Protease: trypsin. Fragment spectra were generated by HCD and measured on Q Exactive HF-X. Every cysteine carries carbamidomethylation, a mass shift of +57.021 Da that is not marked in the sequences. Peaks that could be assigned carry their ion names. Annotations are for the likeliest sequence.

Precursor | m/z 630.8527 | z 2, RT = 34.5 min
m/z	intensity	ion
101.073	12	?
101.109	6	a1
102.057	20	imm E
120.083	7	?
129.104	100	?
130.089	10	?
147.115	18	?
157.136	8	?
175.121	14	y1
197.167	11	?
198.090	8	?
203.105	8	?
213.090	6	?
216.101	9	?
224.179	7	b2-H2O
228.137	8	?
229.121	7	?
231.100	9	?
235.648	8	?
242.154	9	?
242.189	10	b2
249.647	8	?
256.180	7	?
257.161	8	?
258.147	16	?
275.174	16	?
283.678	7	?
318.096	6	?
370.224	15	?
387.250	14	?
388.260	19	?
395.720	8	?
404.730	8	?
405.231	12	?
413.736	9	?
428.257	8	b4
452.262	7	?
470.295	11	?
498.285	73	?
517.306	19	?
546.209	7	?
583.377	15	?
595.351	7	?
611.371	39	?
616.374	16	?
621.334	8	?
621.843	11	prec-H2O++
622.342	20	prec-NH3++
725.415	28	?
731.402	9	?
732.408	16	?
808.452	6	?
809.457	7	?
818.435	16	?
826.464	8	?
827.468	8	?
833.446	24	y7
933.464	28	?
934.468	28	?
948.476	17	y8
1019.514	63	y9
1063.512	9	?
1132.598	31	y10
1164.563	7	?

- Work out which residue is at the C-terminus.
  R, arginine.

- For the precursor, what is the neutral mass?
  It comes to 1259.691 Da, via (m/z − 1.00728) × 2.

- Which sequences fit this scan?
  KLADTEEVSIR
Assignment confidence: 0.95
Competing matches: none
Probably mixed in: RVNQLNTEDSDVELQK (3+), giving y1 147.115, b2 256.180, y2 275.174, b3 370.224, y3 388.260, b4 498.285, y4 517.306, b5 611.371, y5 616.374, b6 725.415, y6 731.402, y7 818.435, b7 826.464, y8 933.464